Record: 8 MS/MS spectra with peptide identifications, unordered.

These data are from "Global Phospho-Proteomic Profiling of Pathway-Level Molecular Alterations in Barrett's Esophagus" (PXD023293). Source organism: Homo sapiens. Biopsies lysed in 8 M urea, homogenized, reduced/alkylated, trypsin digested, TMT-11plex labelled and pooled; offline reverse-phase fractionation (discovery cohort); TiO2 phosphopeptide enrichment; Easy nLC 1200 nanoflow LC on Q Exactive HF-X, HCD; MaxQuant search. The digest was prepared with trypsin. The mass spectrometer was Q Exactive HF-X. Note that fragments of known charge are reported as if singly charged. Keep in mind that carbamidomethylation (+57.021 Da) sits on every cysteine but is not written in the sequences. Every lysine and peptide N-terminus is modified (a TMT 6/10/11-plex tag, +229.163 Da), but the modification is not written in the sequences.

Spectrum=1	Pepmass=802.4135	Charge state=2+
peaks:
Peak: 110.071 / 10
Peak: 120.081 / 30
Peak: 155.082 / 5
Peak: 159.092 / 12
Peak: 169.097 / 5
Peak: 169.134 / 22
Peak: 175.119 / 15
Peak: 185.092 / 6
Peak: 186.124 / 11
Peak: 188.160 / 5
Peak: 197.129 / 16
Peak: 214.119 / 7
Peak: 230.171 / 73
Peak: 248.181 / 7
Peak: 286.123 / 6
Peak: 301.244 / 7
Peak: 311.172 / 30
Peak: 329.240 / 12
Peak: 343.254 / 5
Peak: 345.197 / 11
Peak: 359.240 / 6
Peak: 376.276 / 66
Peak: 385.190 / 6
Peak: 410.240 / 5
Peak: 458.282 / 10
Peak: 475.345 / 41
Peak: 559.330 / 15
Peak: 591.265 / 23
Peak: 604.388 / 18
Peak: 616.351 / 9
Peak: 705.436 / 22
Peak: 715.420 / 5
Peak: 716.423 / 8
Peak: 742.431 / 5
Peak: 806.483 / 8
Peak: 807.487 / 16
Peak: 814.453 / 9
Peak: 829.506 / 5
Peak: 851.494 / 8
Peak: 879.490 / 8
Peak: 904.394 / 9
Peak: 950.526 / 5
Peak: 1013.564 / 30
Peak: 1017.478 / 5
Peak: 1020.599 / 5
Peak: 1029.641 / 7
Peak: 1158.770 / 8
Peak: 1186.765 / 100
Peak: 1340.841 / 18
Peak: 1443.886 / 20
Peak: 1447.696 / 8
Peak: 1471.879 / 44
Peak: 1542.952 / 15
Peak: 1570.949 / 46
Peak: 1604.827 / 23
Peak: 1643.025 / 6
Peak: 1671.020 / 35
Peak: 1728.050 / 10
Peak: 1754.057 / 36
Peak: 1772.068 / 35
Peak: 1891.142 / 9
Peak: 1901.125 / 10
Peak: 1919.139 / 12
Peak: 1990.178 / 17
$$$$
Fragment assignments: y1 +R (175.12), y3 +AL (359.24), y9 (1013.56), b1 +D (345.20), b3 +MD (591.27), b6 +PSE (904.39), b7 +L (1017.48), intact tag (230.17)
First choice: DMDPSELVEALR (0.90)

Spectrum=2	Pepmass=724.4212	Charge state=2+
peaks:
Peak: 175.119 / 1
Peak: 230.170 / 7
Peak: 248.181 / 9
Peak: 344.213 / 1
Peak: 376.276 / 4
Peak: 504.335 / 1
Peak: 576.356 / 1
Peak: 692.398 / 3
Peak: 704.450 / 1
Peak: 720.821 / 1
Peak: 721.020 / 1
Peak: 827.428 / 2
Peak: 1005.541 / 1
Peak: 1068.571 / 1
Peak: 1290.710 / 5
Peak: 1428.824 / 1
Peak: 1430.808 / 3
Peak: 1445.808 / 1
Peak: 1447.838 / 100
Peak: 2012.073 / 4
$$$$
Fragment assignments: y1 +K (376.28), b1 +N (344.21), parent (1447.84), intact tag (230.17)
First choice: NCIEIVNK (0.90)

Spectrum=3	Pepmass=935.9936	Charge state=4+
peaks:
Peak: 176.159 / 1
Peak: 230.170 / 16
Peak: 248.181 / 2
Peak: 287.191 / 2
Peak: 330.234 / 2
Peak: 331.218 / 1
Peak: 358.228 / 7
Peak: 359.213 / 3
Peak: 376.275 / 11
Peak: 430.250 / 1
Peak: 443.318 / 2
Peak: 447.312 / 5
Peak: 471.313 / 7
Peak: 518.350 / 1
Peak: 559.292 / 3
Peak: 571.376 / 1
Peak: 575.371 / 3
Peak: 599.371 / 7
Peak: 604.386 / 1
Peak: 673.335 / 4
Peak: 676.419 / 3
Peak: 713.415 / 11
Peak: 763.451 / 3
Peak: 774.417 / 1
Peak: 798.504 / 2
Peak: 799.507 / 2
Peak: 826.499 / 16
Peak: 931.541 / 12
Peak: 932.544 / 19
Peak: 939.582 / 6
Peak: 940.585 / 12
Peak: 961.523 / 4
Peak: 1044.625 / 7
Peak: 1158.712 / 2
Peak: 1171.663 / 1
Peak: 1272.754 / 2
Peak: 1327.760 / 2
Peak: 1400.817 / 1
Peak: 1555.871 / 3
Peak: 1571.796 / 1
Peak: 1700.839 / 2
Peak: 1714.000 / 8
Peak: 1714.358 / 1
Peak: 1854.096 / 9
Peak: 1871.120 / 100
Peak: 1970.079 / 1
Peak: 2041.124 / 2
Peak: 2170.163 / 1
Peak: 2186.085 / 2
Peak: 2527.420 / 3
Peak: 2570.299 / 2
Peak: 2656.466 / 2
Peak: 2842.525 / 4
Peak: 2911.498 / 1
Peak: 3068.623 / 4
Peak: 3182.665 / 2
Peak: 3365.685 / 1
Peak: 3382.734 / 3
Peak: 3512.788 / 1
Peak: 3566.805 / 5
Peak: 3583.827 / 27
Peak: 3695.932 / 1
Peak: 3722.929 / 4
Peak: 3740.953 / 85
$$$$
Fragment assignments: y1 +K (376.28), y3 +VE (604.39), y6 +PME (961.52), y8 +PL (1171.66), y9 +R (1327.76), y11 +VE (1555.87), y15 (1970.08), y16 +A (2041.12), y17 +E (2170.16), y18 +K (2527.42), y19 +E (2656.47), y21 +GE (2842.53), y23 +PE (3068.62), y24 +N (3182.67), y26 +AE (3382.73), b1 +E (359.21), b2 +A (430.25), b3 +E (559.29), b4 +N (673.34), b10 (1571.80), b11 +E (1700.84), b16 (2186.09), b19 +VER (2570.30), b26 (3365.69), a1 (331.22), parent (3740.95), intact tag (230.17)
First choice: EAENPEGEEKEAATLEVERPLPMEVEK (0.90)

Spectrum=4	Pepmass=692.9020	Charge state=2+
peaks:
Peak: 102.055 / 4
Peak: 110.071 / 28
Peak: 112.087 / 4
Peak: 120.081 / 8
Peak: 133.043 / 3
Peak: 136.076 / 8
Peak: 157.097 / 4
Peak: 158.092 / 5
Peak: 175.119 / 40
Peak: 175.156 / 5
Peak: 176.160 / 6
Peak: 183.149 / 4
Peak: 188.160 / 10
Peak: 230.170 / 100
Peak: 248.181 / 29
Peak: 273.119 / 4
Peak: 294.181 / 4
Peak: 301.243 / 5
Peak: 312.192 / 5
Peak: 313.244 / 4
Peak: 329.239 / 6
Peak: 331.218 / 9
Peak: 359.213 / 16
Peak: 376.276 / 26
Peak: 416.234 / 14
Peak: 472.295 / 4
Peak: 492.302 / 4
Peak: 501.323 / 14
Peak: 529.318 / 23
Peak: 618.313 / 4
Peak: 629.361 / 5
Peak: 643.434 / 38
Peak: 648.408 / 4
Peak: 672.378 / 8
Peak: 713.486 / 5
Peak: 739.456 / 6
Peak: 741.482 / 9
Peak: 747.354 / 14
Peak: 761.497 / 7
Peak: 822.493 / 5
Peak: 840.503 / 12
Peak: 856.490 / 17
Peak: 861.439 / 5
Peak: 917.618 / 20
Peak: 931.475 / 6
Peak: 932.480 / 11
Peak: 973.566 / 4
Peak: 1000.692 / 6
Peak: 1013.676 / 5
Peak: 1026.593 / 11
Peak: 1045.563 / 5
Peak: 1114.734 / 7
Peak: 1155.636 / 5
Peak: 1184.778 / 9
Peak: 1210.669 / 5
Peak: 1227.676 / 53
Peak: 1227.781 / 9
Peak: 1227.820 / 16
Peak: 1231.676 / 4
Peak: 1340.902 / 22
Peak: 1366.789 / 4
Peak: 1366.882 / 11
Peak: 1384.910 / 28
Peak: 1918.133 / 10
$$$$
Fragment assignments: y1 +R (175.12), y8 (856.49), y10 +GL (1026.59), b1 +E (359.21), b2 +G (416.23), b3 +L (529.32), b5 +PL (739.46), b6 +T (840.50), y1-NH3 (158.09), y2-NH3 (273.12), b6-H2O (822.49), a1 (331.22), a3 (501.32), internal PLT-H2O (294.18), internal PLT (312.19), immonium E (102.06), immonium R-NH3 (112.09), intact tag (230.17)
First choice: EGLPLTIAADR (0.99)

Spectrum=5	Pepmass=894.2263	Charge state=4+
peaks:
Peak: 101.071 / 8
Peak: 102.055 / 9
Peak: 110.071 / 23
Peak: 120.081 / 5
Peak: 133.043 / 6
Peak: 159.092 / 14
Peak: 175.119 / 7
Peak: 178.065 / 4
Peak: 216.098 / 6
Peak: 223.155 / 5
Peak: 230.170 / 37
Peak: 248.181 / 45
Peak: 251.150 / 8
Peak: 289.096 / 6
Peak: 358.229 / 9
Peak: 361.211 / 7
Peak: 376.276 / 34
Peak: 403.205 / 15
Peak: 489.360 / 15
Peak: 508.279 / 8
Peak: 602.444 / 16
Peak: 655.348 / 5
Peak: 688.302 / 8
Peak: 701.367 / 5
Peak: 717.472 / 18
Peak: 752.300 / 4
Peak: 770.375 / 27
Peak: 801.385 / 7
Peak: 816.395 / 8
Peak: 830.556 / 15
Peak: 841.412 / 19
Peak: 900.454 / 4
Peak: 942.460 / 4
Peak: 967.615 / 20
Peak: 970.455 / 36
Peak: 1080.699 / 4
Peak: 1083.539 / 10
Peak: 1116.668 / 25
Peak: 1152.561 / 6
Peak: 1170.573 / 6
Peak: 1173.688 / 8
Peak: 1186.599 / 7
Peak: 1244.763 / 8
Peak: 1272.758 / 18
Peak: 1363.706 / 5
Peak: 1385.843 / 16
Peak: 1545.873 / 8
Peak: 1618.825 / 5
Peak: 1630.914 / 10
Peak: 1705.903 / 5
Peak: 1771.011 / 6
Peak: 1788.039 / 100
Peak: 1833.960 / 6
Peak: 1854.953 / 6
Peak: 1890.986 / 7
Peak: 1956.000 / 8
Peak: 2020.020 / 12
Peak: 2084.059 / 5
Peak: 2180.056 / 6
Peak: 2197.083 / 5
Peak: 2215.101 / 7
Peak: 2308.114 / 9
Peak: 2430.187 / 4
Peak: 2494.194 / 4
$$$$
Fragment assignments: y1 +K (376.28), y2 +I (489.36), y3 +L (602.44), y4 +D (717.47), y5 +L (830.56), y6 +H (967.62), y7 +L (1080.70), b6 (1116.67), b7 +G (1173.69), b8 +V (1272.76), b9 +L (1385.84), b10 +C (1545.87), b11 +C (1705.90), b12 +Q (1833.96), b13 +G (1890.99), b14 +E (2020.02), b15 +C (2180.06), b16 +Q (2308.11), b17 +W (2494.19), a8 (1244.76), immonium Q (101.07), immonium E (102.06), immonium H (110.07), immonium C(cam) (133.04), immonium W (159.09), intact tag (230.17)
First choice: TALKEDGVLCCQGECQWLHLDLIK (0.99)

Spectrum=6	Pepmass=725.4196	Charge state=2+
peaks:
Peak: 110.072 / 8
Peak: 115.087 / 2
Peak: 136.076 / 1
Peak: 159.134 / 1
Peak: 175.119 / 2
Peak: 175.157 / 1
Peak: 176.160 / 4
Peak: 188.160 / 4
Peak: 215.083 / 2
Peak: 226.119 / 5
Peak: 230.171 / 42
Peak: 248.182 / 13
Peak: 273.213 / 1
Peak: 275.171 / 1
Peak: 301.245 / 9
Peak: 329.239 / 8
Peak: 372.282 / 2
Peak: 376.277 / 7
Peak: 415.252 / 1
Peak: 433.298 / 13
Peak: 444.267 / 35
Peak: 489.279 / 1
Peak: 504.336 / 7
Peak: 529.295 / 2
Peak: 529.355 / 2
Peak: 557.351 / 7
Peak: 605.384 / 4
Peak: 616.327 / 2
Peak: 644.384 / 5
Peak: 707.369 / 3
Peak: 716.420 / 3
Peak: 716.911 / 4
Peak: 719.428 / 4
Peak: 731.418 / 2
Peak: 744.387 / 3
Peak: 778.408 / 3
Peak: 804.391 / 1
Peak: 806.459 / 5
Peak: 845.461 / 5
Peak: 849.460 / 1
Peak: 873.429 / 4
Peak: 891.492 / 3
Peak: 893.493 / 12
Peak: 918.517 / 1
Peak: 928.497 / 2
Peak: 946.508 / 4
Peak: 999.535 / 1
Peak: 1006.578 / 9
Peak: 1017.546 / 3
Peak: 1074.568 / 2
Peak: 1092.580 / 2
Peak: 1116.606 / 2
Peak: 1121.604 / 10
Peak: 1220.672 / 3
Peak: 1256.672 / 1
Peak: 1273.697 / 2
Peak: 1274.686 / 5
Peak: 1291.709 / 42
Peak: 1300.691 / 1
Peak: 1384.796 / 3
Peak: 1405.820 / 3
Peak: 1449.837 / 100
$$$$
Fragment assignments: y1 +K (376.28), y2 +Q (504.34), y3 +T (605.38), y5 +GG (719.43), b5 (731.42), b7 +GG (845.46), b8 +T (946.51), b9 +Q (1074.57), b8-H2O (928.50), a8 (918.52), parent-H2O 2+ (716.42), parent-NH3 2+ (716.91), parent (1449.84), intact tag (230.17)
First choice: GTLTEGGTQK (0.90)

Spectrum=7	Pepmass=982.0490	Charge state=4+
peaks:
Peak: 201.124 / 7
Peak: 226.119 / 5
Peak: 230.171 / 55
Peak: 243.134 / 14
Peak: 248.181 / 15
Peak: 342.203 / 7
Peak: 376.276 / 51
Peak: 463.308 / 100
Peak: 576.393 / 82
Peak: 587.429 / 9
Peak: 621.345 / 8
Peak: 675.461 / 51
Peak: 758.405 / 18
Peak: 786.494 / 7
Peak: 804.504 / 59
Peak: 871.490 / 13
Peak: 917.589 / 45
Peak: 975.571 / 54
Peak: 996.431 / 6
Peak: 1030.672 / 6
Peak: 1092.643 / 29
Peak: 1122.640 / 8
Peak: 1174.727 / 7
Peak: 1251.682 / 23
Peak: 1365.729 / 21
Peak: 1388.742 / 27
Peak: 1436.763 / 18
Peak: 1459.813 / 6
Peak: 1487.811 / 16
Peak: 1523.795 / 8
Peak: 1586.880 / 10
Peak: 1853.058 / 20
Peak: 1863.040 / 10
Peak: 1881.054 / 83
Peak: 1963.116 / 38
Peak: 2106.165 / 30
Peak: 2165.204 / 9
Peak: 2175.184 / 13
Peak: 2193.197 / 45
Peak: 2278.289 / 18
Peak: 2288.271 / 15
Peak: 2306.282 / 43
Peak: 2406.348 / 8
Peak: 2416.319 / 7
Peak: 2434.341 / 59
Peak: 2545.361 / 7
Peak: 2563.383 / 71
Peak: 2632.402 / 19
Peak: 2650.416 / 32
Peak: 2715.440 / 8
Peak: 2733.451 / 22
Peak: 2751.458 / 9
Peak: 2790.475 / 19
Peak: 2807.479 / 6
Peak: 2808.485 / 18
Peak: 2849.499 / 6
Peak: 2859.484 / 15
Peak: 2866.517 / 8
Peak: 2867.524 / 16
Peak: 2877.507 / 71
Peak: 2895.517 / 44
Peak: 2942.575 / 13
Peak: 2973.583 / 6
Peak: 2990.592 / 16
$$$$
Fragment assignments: y1 +K (376.28), y2 +S (463.31), y3 +L (576.39), y4 +V (675.46), y5 +E (804.50), y6 +I (917.59), y7 +I (1030.67), y9 +GS (1174.73), b1 +K (587.43), b4 +ICD (975.57), b5 +F (1122.64), b6 +E (1251.68), b7 +N (1365.73), b8 +A (1436.76), b9 +S (1523.80), b10 +K (1881.05), b12 +PQ (2106.17), b13 +S (2193.20), b14 +I (2306.28), b15 +Q (2434.34), b16 +E (2563.38), b17 +S (2650.42), b18 +T (2751.46), b19 +G (2808.49), b20 +S (2895.52), y5-H2O (786.49), b10-H2O (1863.04), b13-H2O (2175.18), b14-H2O (2288.27), b15-H2O (2416.32), b16-H2O (2545.36), b17-H2O (2632.40), b18-H2O (2733.45), b19-H2O (2790.48), b20-H2O (2877.51), b21-H2O (2990.59), a10 (1853.06), a13 (2165.20), a14 (2278.29), a15 (2406.35), a20 (2867.52), internal SI (201.12), internal PQ (226.12), internal IE (243.13), internal IEV (342.20), intact tag (230.17)
First choice: KICDFENASKPQSIQESTGSIIEVLSK (0.99)

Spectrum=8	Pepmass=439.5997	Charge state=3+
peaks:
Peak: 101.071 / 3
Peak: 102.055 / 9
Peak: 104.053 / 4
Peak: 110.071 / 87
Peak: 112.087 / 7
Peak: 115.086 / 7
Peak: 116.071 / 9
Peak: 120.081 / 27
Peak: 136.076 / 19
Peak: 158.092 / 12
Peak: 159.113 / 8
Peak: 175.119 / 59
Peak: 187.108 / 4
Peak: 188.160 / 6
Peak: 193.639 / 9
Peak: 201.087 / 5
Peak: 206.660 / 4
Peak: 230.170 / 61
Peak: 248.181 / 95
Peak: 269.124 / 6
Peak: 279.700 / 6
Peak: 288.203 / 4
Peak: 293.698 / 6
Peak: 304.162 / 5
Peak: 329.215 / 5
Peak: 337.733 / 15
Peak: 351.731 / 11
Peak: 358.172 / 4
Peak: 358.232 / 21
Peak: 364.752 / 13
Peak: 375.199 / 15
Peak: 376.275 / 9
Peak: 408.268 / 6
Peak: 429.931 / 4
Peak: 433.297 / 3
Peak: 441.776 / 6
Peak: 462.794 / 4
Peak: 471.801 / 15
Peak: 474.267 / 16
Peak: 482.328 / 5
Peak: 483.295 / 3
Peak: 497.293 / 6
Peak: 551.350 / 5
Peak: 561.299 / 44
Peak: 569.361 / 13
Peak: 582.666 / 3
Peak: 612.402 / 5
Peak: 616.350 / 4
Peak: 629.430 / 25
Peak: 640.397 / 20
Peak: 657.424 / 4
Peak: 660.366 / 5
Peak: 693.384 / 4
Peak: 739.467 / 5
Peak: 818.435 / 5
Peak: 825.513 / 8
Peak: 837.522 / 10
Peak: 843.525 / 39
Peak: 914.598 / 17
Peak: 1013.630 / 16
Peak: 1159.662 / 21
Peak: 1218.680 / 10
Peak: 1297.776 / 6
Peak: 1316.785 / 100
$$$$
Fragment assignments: y1 +R (175.12), y2 +E (304.16), y3 +A (375.20), y4 +V (474.27), y5 +S (561.30), y6 +V (660.37), y8 +SA (818.44), b1 2+ +R (193.64), b3 2+ +IS (293.70), b4 +A (657.42), b4 2+ (329.22), b6 +VS (843.53), b7 2+ +V (471.80), b8 +A (1013.63), y1-NH3 (158.09), y3-NH3 (358.17), b2-NH3 (482.33), b3-NH3 (569.36), b4-NH3 (640.40), b5-NH3 (739.47), b6-H2O (825.51), b7-H2O 2+ (462.79), a4 (629.43), parent (1316.79), immonium E (102.06), immonium R-NH3 (112.09), intact tag (230.17)
First choice: RISAVSVAER (0.99)